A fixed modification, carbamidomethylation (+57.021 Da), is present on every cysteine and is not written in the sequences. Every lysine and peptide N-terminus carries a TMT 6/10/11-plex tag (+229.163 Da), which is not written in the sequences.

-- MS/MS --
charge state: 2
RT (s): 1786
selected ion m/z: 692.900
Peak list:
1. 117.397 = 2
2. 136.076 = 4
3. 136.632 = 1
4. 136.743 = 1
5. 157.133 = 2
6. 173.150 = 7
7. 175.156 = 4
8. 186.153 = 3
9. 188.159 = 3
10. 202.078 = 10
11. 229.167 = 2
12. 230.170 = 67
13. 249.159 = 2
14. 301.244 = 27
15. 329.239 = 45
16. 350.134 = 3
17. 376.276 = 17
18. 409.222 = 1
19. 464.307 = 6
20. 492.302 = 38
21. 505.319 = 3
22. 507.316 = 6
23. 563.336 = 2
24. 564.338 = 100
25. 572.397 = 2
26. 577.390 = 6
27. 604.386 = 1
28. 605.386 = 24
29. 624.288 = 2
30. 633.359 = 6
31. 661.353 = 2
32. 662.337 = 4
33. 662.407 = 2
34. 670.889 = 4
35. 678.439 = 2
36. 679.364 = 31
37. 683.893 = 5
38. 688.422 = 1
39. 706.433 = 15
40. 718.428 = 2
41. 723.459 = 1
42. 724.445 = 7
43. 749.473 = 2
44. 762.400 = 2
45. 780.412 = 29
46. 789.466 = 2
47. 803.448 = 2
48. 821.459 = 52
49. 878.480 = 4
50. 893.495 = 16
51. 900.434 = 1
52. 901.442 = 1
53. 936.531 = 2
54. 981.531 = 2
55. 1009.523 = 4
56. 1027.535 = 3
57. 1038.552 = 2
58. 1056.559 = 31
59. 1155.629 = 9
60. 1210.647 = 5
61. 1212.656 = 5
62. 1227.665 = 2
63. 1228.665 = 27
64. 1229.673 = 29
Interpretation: VYLTN[Deamidated]GMK
Estimated confidence: very strong, 99%
Next best: none found
Calculated mass: 1383.7838 Da | Matched intensity: 77% | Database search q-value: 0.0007 | From protein: Putative beta-lactamase-inhibitor-like PepSY-like domain-containing protein (EU348_13035, A0A411DU23) | Residues: 57-64 | Observed mass: 1383.785 Da | Order not fixed by the main ion series: none
Ions assigned:
376.276: y1
507.316: y2
564.338: y3
679.364: y4
780.412: y5
893.495: y6
1056.559: y7
329.239: b1
492.302: b2
605.386: b3
706.433: b4
821.459: b5
878.480: b6
1009.523: b7
661.353: y4-H2O
662.337: y4-NH3
762.400: y5-H2O
1038.552: y7-H2O
688.422: b4-H2O
803.448: b5-H2O
301.244: a1
464.307: a2
577.390: a3
678.439: a4
981.531: a7
683.893: parent-H2O 2+
136.076: immonium Y
230.170: intact tag

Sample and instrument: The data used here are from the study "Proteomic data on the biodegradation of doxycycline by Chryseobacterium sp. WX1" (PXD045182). Species of origin: Chryseobacterium sp. P567. Recorded for this sample: strain: WX1; material: cells; time: 24 h; medium: doxycycline degradation medium. Peptides were produced with trypsin as the protease. Mass spectrometer: Orbitrap Exploris 480. Fragmentation method: HCD.